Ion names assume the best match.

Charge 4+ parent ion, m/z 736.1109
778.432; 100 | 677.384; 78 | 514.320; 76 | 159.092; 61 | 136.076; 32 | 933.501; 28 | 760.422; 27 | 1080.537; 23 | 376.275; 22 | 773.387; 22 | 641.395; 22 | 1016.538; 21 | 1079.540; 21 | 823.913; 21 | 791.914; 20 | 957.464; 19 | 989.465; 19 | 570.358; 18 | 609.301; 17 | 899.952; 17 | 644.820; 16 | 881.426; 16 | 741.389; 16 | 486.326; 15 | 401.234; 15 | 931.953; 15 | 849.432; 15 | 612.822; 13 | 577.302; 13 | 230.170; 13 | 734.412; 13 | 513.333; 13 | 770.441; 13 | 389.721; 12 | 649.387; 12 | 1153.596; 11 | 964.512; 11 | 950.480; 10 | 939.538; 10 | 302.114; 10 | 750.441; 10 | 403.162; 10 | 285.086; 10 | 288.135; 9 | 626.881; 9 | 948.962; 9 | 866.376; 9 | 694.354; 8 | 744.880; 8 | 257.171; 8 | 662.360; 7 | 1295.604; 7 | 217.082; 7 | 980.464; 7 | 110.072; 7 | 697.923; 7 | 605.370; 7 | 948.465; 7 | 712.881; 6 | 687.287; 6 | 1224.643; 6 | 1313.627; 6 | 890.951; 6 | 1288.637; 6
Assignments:
m/z 376.275: y1
m/z 513.333: y2
m/z 257.171: y2(2+)
m/z 570.358: y3
m/z 641.395: y4
m/z 770.441: y5
m/z 933.501: y6
m/z 1080.537: y7
m/z 609.301: y8(2+)
m/z 1288.637: y9
m/z 644.820: y9(2+)
m/z 694.354: y10(2+)
m/z 744.880: y11(2+)
m/z 773.387: y12(2+)
m/z 823.913: y13(2+)
m/z 881.426: y14(2+)
m/z 931.953: y15(2+)
m/z 989.465: y16(2+)
m/z 401.234: b2
m/z 514.320: b3
m/z 677.384: b4
m/z 778.432: b5
m/z 964.512: b6
m/z 1079.540: b7
m/z 1295.604: b9
m/z 1016.538: y7-64
m/z 1153.596: y8-64
m/z 577.302: y8-64(2+)
m/z 1224.643: y9-64
m/z 612.822: y9-64(2+)
m/z 662.360: y10-64(2+)
m/z 712.881: y11-64(2+)
m/z 741.389: y12-64(2+)
m/z 791.914: y13-64(2+)
m/z 849.432: y14-64(2+)
m/z 899.952: y15-64(2+)
m/z 957.464: y16-64(2+)
m/z 980.464: y16-18(2+)
m/z 760.422: b5-18
m/z 486.326: a3
m/z 649.387: a4
m/z 750.441: a5
m/z 217.082: int. DT
m/z 288.135: int. TW
m/z 302.114: int. WD
m/z 403.162: int. TWD
m/z 110.072: imm(H)
m/z 136.076: imm(Y)
m/z 159.092: imm(W)
m/z 230.170: whole tag
Top hit: [TMT6plex]-GNLYTWDTDTGTVAHM[Oxidation]YEAGHK[TMT6plex]
Match confidence: confident, 99%
Modifications: a TMT 6/10/11-plex tag on the N-terminus, oxidation on M16 and a TMT 6/10/11-plex tag on K22 | Monoisotopic mass: 2940.4118 Da | Intensity explained: 89% | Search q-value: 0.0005 | Protein's organism: Chlamydomonas reinhardtii | Residues whose order the peaks leave open: G1-N2

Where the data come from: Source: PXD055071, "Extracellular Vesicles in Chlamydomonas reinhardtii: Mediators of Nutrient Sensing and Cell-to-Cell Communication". The biological source of the sample is Chlamydomonas reinhardtii. Conditions of this sample: material: extracellular vesicles from culture medium. The enzyme used for digestion was trypsin. Acquisition details: instrument Orbitrap Fusion, fragmentation HCD.